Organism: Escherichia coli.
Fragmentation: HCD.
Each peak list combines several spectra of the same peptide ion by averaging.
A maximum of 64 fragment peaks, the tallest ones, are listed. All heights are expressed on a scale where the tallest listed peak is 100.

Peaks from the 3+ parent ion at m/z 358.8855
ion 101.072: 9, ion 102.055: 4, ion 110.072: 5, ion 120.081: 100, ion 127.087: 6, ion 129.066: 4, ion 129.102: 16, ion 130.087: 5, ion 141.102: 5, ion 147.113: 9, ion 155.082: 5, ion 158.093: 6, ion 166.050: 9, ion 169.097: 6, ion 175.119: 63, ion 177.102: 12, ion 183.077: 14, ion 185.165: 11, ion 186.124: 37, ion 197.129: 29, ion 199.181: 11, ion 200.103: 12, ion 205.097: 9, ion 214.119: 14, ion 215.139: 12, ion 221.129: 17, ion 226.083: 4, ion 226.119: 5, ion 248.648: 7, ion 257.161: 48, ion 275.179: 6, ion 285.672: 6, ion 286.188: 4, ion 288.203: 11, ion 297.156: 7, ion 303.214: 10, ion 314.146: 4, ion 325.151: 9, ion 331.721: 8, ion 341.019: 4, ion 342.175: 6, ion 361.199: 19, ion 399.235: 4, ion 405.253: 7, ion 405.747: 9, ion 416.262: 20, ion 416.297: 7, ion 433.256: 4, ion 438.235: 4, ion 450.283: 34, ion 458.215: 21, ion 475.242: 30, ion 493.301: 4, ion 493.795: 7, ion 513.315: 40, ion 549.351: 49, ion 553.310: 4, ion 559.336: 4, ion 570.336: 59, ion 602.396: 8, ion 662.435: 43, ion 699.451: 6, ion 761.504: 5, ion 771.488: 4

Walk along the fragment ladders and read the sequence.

The precursor m/z of 358.8855 at charge 3+ translates to a neutral mass of 1073.635 Da.

y ions: C-terminus first, starting mass water plus a proton (19.018):
y1 175.119: +156.101 = R
y2 303.214: +128.095 = K
y3 450.283: +147.069 = F
y4 549.351: +99.068 = V
y5 662.435: +113.084 = L/I
y6 761.504: +99.069 = V
Intact peptide (MH+) less the final y ion: 313.14 = an unread stretch

b ions in order from the N-terminus, measured from a proton (1.007):
b2 200.103: +199.096 = a gap consistent with A + Q
b3 314.146: +114.043 = N

Combined: [199.096]NVLVFKR. These steps give only the mass of each gap. Mass does not tell L from I, so L stands for either.

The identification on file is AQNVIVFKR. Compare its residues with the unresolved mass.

AQ accounts for the 199.096 gap (calc. 199.096).
Whole peptide: calculated 1073.635 Da, measured 1073.635.

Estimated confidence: 99%
Interpreted peaks: 101.072 [immonium Q] | 120.081 [immonium F] | 158.093 [y1-NH3] | 175.119 [y1] | 183.077 [b2-NH3] | 200.103 [b2] | 275.179 [y4(2+)] | 286.188 [y2-NH3] | 303.214 [y2] | 314.146 [b3] | 331.721 [y5(2+)] | 342.175 [int(QNV)] | 433.256 [y3-NH3] | 450.283 [y3] | 493.795 [y8-NH3(2+)] | 549.351 [y4] | 662.435 [y5] | 761.504 [y6]